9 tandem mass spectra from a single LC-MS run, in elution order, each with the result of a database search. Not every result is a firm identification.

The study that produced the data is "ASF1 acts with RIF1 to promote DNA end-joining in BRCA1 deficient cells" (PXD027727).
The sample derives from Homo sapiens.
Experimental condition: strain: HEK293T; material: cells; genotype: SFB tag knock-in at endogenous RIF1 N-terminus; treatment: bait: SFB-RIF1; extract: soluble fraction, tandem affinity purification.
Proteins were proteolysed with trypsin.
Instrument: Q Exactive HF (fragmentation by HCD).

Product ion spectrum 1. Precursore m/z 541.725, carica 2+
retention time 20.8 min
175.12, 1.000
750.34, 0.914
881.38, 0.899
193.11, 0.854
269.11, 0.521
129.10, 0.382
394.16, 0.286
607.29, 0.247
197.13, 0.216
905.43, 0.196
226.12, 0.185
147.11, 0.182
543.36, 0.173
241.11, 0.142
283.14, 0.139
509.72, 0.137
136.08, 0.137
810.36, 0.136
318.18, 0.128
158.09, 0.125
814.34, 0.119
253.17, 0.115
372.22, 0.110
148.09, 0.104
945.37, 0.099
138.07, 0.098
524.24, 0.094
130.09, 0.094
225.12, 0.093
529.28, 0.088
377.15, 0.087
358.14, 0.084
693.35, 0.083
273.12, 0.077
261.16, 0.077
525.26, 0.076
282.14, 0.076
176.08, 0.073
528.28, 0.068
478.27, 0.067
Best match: HME[Methyl]M[Oxidation]YADR - 0.90
Share of listed intensity explained: 52%
Bonds covered: 2 of 7
Species: Homo sapiens
Assignments:
175.12, 1.000 [y1]
750.34, 0.914 [y6-CH4SO]
881.38, 0.899 [y7-CH4SO]
193.11, 0.854 [n/a]
269.11, 0.521 [b2]
129.10, 0.382 [n/a]
394.16, 0.286 [b3-H2O]
607.29, 0.247 [y5-CH4SO]
197.13, 0.216 [n/a]
905.43, 0.196 [n/a]
226.12, 0.185 [n/a]
147.11, 0.182 [n/a]
543.36, 0.173 [n/a]
241.11, 0.142 [a2]
283.14, 0.139 [n/a]
509.72, 0.137 [precursor-CH4SO++]
136.08, 0.137 [Imm-Y]
810.36, 0.136 [n/a]
318.18, 0.128 [n/a]
158.09, 0.125 [y1-NH3]
814.34, 0.119 [y6]
253.17, 0.115 [n/a]
372.22, 0.110 [n/a]
148.09, 0.104 [n/a]
945.37, 0.099 [n/a]
138.07, 0.098 [n/a]
524.24, 0.094 [n/a]
130.09, 0.094 [n/a]
225.12, 0.093 [n/a]
529.28, 0.088 [n/a]
377.15, 0.087 [n/a]
358.14, 0.084 [n/a]
693.35, 0.083 [n/a]
273.12, 0.077 [y2-NH3]
261.16, 0.077 [n/a]
525.26, 0.076 [n/a]
282.14, 0.076 [n/a]
176.08, 0.073 [n/a]
528.28, 0.068 [n/a]
478.27, 0.067 [n/a]

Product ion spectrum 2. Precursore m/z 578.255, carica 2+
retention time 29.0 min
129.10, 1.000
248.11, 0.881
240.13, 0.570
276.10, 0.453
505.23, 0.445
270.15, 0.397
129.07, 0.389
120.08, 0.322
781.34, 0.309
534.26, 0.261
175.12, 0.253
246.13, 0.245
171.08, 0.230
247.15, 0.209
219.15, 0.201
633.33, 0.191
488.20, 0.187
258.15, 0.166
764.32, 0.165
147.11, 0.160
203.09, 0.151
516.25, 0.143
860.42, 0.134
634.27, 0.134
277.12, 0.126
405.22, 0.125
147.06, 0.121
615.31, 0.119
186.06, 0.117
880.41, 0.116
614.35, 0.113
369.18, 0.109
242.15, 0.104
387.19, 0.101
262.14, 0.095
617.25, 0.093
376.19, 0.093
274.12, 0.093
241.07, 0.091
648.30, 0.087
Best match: TC[+71.0371]VFEKEND - 0.75; else something unlisted - 0.25
Assignments:
129.10, 1.000 [n/a]
248.11, 0.881 [a2]
240.13, 0.570 [n/a]
276.10, 0.453 [b2]
505.23, 0.445 [y4]
270.15, 0.397 [n/a]
129.07, 0.389 [n/a]
120.08, 0.322 [Imm-F]
781.34, 0.309 [y6]
534.26, 0.261 [int(FEKE)]
175.12, 0.253 [n/a]
246.13, 0.245 [n/a]
171.08, 0.230 [n/a]
247.15, 0.209 [n/a]
219.15, 0.201 [n/a]
633.33, 0.191 [n/a]
488.20, 0.187 [y4-NH3]
258.15, 0.166 [n/a]
764.32, 0.165 [y6-NH3]
147.11, 0.160 [n/a]
203.09, 0.151 [n/a]
516.25, 0.143 [n/a]
860.42, 0.134 [n/a]
634.27, 0.134 [y5]
277.12, 0.126 [n/a]
405.22, 0.125 [int(FEK)]
147.06, 0.121 [n/a]
615.31, 0.119 [n/a]
186.06, 0.117 [n/a]
880.41, 0.116 [y7]
614.35, 0.113 [n/a]
369.18, 0.109 [int(EKE-H2O)]
242.15, 0.104 [n/a]
387.19, 0.101 [int(EKE)]
262.14, 0.095 [n/a]
617.25, 0.093 [y5-NH3]
376.19, 0.093 [int(VFE)]
274.12, 0.093 [n/a]
241.07, 0.091 [n/a]
648.30, 0.087 [n/a]

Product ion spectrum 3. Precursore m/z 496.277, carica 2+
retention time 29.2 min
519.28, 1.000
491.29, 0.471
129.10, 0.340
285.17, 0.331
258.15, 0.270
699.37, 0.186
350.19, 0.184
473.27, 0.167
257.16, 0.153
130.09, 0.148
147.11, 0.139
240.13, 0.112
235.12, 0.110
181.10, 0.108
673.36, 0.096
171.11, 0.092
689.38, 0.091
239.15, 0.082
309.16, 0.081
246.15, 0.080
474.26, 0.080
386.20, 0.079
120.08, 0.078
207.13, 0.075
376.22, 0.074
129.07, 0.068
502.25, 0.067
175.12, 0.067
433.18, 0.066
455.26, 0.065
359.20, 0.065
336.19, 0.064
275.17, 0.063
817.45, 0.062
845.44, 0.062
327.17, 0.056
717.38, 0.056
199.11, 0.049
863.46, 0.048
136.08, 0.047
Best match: AGRPHPTQK - 0.99
Share of listed intensity explained: 84%
Bonds covered: 6 of 8
Species: Homo sapiens
Termini: one end was not made by the enzyme
Assignments:
519.28, 1.000 [b5]
491.29, 0.471 [a5]
129.10, 0.340 [y1-H2O]
285.17, 0.331 [b3]
258.15, 0.270 [y2-NH3]
699.37, 0.186 [b7-H2O]
350.19, 0.184 [b7-H2O++]
473.27, 0.167 [y4]
257.16, 0.153 [y2-H2O]
130.09, 0.148 [y1-NH3]
147.11, 0.139 [y1]
240.13, 0.112 [n/a]
235.12, 0.110 [int(PH)]
181.10, 0.108 [int(PT-H2O)]
673.36, 0.096 [n/a]
171.11, 0.092 [int(PT-CO)]
689.38, 0.091 [a7]
239.15, 0.082 [n/a]
309.16, 0.081 [int(PTQ-H2O)]
246.15, 0.080 [n/a]
474.26, 0.080 [n/a]
386.20, 0.079 [n/a]
120.08, 0.078 [n/a]
207.13, 0.075 [int(PH-CO)]
376.22, 0.074 [y3]
129.07, 0.068 [b2]
502.25, 0.067 [b5-NH3]
175.12, 0.067 [n/a]
433.18, 0.066 [n/a]
455.26, 0.065 [y4-H2O]
359.20, 0.065 [b7++]
336.19, 0.064 [n/a]
275.17, 0.063 [y2]
817.45, 0.062 [a8]
845.44, 0.062 [b8]
327.17, 0.056 [int(PTQ)]
717.38, 0.056 [b7]
199.11, 0.049 [int(PT)]
863.46, 0.048 [n/a]
136.08, 0.047 [n/a]

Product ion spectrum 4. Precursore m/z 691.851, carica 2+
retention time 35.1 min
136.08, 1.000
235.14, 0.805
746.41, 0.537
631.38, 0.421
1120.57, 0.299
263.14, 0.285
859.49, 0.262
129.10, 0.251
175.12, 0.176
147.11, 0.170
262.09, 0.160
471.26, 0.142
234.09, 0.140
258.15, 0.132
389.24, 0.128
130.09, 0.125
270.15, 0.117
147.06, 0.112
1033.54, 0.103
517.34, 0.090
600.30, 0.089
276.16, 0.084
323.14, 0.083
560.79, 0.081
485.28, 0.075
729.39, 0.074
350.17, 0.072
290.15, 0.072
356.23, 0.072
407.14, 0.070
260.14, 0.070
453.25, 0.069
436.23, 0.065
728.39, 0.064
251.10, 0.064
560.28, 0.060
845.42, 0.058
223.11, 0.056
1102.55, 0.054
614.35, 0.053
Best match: VYSC[+71.0371]LN[+0.9840]NKLEK - 0.90
Species: Homo sapiens
Assignments:
136.08, 1.000 [Imm-Y]
235.14, 0.805 [a2]
746.41, 0.537 [y6]
631.38, 0.421 [y5]
1120.57, 0.299 [y9]
263.14, 0.285 [b2]
859.49, 0.262 [y7]
129.10, 0.251 [y1-H2O]
175.12, 0.176 [n/a]
147.11, 0.170 [y1]
262.09, 0.160 [int(SC[+71.0371])]
471.26, 0.142 [int(LN[+0.9840]NK)]
234.09, 0.140 [int(SC[+71.0371]-CO)]
258.15, 0.132 [y2-H2O]
389.24, 0.128 [y3]
130.09, 0.125 [y1-NH3]
270.15, 0.117 [n/a]
147.06, 0.112 [n/a]
1033.54, 0.103 [y8]
517.34, 0.090 [y4]
600.30, 0.089 [n/a]
276.16, 0.084 [y2]
323.14, 0.083 [n/a]
560.79, 0.081 [y9++]
485.28, 0.075 [int(NKLE)]
729.39, 0.074 [y6-NH3]
350.17, 0.072 [b3]
290.15, 0.072 [n/a]
356.23, 0.072 [int(NKL)]
407.14, 0.070 [n/a]
260.14, 0.070 [n/a]
453.25, 0.069 [n/a]
436.23, 0.065 [n/a]
728.39, 0.064 [y6-H2O]
251.10, 0.064 [int(YS)]
560.28, 0.060 [n/a]
845.42, 0.058 [n/a]
223.11, 0.056 [int(YS-CO)]
1102.55, 0.054 [y9-H2O]
614.35, 0.053 [y5-NH3]

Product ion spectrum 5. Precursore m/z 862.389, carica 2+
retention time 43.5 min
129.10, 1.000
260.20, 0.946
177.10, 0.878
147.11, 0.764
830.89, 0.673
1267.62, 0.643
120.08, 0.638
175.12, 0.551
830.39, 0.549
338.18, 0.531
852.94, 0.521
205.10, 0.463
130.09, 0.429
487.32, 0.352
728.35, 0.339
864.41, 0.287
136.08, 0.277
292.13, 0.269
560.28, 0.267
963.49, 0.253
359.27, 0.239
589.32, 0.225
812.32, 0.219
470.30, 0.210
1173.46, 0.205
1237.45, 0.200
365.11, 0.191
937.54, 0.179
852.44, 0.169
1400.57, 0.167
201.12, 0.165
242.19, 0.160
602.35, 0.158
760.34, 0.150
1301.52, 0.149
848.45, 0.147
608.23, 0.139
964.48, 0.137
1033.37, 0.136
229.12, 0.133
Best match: GFSGGM[Dioxidation]KDM[Oxidation]YDQVLK - 0.85; else something unlisted - 0.15
Share of listed intensity explained: 68%
Bonds covered: 8 of 14
Assignments:
129.10, 1.000 [y1-H2O]
260.20, 0.946 [y2]
177.10, 0.878 [a2]
147.11, 0.764 [y1]
830.89, 0.673 [precursor-CH4SO++ M+1]
1267.62, 0.643 [n/a]
120.08, 0.638 [Imm-F]
175.12, 0.551 [n/a]
830.39, 0.549 [precursor-CH4SO++]
338.18, 0.531 [n/a]
852.94, 0.521 [n/a]
205.10, 0.463 [b2]
130.09, 0.429 [y1-NH3]
487.32, 0.352 [y4]
728.35, 0.339 [y13-CH4SO++]
864.41, 0.287 [n/a]
136.08, 0.277 [Imm-Y]
292.13, 0.269 [b3]
560.28, 0.267 [n/a]
963.49, 0.253 [n/a]
359.27, 0.239 [y3]
589.32, 0.225 [n/a]
812.32, 0.219 [b8]
470.30, 0.210 [y4-NH3]
1173.46, 0.205 [b11-CH4SO]
1237.45, 0.200 [b11]
365.11, 0.191 [int(SGGM[Dioxidation])]
937.54, 0.179 [n/a]
852.44, 0.169 [n/a]
1400.57, 0.167 [b13-CH4SO]
201.12, 0.165 [n/a]
242.19, 0.160 [y2-H2O]
602.35, 0.158 [y5]
760.34, 0.150 [y13++]
1301.52, 0.149 [n/a]
848.45, 0.147 [y7-CH4SO]
608.23, 0.139 [n/a]
964.48, 0.137 [n/a]
1033.37, 0.136 [n/a]
229.12, 0.133 [n/a]

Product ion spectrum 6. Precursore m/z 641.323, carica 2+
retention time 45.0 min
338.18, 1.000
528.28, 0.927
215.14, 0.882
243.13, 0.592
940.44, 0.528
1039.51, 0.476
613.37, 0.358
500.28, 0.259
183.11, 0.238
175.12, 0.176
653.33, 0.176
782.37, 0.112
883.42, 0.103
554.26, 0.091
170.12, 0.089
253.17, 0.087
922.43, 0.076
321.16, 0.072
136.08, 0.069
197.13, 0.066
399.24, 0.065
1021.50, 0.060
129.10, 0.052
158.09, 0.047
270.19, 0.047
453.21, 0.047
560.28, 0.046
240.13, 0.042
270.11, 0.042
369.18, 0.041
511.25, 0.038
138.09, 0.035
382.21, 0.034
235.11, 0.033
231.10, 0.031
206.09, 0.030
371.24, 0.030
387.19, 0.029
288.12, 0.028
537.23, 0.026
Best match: VE[Methyl]VGTEVTDYR - 0.90
Share of listed intensity explained: 65%
Bonds covered: 9 of 10
Species: Homo sapiens
Assignments:
338.18, 1.000 [y2]
528.28, 0.927 [n/a]
215.14, 0.882 [a2]
243.13, 0.592 [b2]
940.44, 0.528 [y8]
1039.51, 0.476 [y9]
613.37, 0.358 [n/a]
500.28, 0.259 [n/a]
183.11, 0.238 [n/a]
175.12, 0.176 [y1]
653.33, 0.176 [y5]
782.37, 0.112 [y6]
883.42, 0.103 [y7]
554.26, 0.091 [y4]
170.12, 0.089 [n/a]
253.17, 0.087 [n/a]
922.43, 0.076 [y8-H2O]
321.16, 0.072 [y2-NH3]
136.08, 0.069 [Imm-Y]
197.13, 0.066 [n/a]
399.24, 0.065 [n/a]
1021.50, 0.060 [y9-H2O]
129.10, 0.052 [n/a]
158.09, 0.047 [y1-NH3]
270.19, 0.047 [n/a]
453.21, 0.047 [y3]
560.28, 0.046 [n/a]
240.13, 0.042 [n/a]
270.11, 0.042 [int(GTE-H2O)]
369.18, 0.041 [n/a]
511.25, 0.038 [y9-H2O++]
138.09, 0.035 [n/a]
382.21, 0.034 [n/a]
235.11, 0.033 [n/a]
231.10, 0.031 [int(TE)]
206.09, 0.030 [n/a]
371.24, 0.030 [n/a]
387.19, 0.029 [int(VGTE)]
288.12, 0.028 [int(GTE)]
537.23, 0.026 [y4-NH3]

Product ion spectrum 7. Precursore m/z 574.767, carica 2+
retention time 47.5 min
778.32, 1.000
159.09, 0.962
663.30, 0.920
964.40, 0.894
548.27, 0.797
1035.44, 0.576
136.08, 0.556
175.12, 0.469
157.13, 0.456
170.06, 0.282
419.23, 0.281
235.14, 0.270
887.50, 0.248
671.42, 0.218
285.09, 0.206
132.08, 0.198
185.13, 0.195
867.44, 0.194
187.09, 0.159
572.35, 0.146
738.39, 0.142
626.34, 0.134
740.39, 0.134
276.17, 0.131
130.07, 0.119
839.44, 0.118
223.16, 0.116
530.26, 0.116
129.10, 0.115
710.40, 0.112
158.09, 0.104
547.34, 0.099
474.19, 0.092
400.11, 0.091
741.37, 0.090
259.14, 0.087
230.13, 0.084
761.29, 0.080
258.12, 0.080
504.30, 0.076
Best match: IAWDDEE[Methyl]TR - 0.85; else something unlisted - 0.15
Share of listed intensity explained: 66%
Bonds covered: 8 of 8
Species: Homo sapiens
Assignments:
778.32, 1.000 [y6]
159.09, 0.962 [Imm-W]
663.30, 0.920 [y5]
964.40, 0.894 [y7]
548.27, 0.797 [y4]
1035.44, 0.576 [y8]
136.08, 0.556 [n/a]
175.12, 0.469 [y1]
157.13, 0.456 [a2]
170.06, 0.282 [n/a]
419.23, 0.281 [y3]
235.14, 0.270 [n/a]
887.50, 0.248 [n/a]
671.42, 0.218 [n/a]
285.09, 0.206 [n/a]
132.08, 0.198 [n/a]
185.13, 0.195 [b2]
867.44, 0.194 [n/a]
187.09, 0.159 [n/a]
572.35, 0.146 [n/a]
738.39, 0.142 [n/a]
626.34, 0.134 [n/a]
740.39, 0.134 [n/a]
276.17, 0.131 [y2]
130.07, 0.119 [n/a]
839.44, 0.118 [n/a]
223.16, 0.116 [n/a]
530.26, 0.116 [y4-H2O]
129.10, 0.115 [n/a]
710.40, 0.112 [n/a]
158.09, 0.104 [y1-NH3]
547.34, 0.099 [n/a]
474.19, 0.092 [y7-NH3++]
400.11, 0.091 [n/a]
741.37, 0.090 [n/a]
259.14, 0.087 [y2-NH3]
230.13, 0.084 [int(AW-CO)]
761.29, 0.080 [y6-NH3]
258.12, 0.080 [int(AW)]
504.30, 0.076 [n/a]

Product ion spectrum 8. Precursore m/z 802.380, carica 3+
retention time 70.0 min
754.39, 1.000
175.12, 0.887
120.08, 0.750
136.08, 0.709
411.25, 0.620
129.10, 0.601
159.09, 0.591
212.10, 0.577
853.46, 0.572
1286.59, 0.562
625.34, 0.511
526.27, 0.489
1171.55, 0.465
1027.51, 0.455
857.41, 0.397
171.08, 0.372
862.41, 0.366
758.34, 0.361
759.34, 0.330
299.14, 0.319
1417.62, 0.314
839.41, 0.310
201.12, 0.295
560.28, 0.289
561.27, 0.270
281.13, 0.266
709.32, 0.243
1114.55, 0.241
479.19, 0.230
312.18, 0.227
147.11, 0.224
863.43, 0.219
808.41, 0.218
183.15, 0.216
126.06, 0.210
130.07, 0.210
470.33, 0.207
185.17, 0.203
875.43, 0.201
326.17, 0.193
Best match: QSPNSYVVIMN[+0.9840]GSC[+71.0371]VEVDVHR - 0.90
Species: Homo sapiens
Assignments:
754.39, 1.000 [y6]
175.12, 0.887 [y1]
120.08, 0.750 [n/a]
136.08, 0.709 [Imm-Y]
411.25, 0.620 [y3]
129.10, 0.601 [n/a]
159.09, 0.591 [n/a]
212.10, 0.577 [int(PN)]
853.46, 0.572 [y7]
1286.59, 0.562 [y11]
625.34, 0.511 [y5]
526.27, 0.489 [y4]
1171.55, 0.465 [y10]
1027.51, 0.455 [y8]
857.41, 0.397 [n/a]
171.08, 0.372 [n/a]
862.41, 0.366 [n/a]
758.34, 0.361 [b7-H2O]
759.34, 0.330 [b7-NH3]
299.14, 0.319 [int(SPN)]
1417.62, 0.314 [y12]
839.41, 0.310 [n/a]
201.12, 0.295 [n/a]
560.28, 0.289 [n/a]
561.27, 0.270 [int(PNSYV)]
281.13, 0.266 [int(SPN-H2O)]
709.32, 0.243 [y12++]
1114.55, 0.241 [n/a]
479.19, 0.230 [n/a]
312.18, 0.227 [y2]
147.11, 0.224 [n/a]
863.43, 0.219 [n/a]
808.41, 0.218 [n/a]
183.15, 0.216 [n/a]
126.06, 0.210 [n/a]
130.07, 0.210 [n/a]
470.33, 0.207 [n/a]
185.17, 0.203 [n/a]
875.43, 0.201 [b8]
326.17, 0.193 [n/a]

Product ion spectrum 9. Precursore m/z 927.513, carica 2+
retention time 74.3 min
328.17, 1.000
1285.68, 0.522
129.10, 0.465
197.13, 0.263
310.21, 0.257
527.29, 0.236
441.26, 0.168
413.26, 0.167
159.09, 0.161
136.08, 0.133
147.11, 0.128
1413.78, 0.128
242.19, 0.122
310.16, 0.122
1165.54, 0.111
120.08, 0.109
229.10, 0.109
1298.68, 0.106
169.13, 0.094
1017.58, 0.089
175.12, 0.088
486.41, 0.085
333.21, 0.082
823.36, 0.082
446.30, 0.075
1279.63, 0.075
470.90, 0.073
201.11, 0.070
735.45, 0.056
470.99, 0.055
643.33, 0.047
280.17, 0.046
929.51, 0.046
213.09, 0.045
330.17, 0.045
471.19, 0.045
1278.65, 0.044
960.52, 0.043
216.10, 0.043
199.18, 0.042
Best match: MPVIKPDIANWE[Methyl]LSVK - 0.85; else something unlisted - 0.15
Share of listed intensity explained: 71%
Bonds covered: 8 of 15
Species: Homo sapiens
Assignments:
328.17, 1.000 [b3]
1285.68, 0.522 [y11]
129.10, 0.465 [y1-H2O]
197.13, 0.263 [int(PV)]
310.21, 0.257 [int(PVI)]
527.29, 0.236 [n/a]
441.26, 0.168 [b4]
413.26, 0.167 [a4]
159.09, 0.161 [Imm-W]
136.08, 0.133 [n/a]
147.11, 0.128 [y1]
1413.78, 0.128 [y12]
242.19, 0.122 [int(IK)]
310.16, 0.122 [b3-H2O]
1165.54, 0.111 [n/a]
120.08, 0.109 [n/a]
229.10, 0.109 [b2]
1298.68, 0.106 [n/a]
169.13, 0.094 [int(PV-CO)]
1017.58, 0.089 [n/a]
175.12, 0.088 [n/a]
486.41, 0.085 [n/a]
333.21, 0.082 [y3]
823.36, 0.082 [n/a]
446.30, 0.075 [y4]
1279.63, 0.075 [n/a]
470.90, 0.073 [n/a]
201.11, 0.070 [a2]
735.45, 0.056 [n/a]
470.99, 0.055 [n/a]
643.33, 0.047 [n/a]
280.17, 0.046 [n/a]
929.51, 0.046 [n/a]
213.09, 0.045 [int(PD)]
330.17, 0.045 [n/a]
471.19, 0.045 [n/a]
1278.65, 0.044 [n/a]
960.52, 0.043 [y8]
216.10, 0.043 [n/a]
199.18, 0.042 [n/a]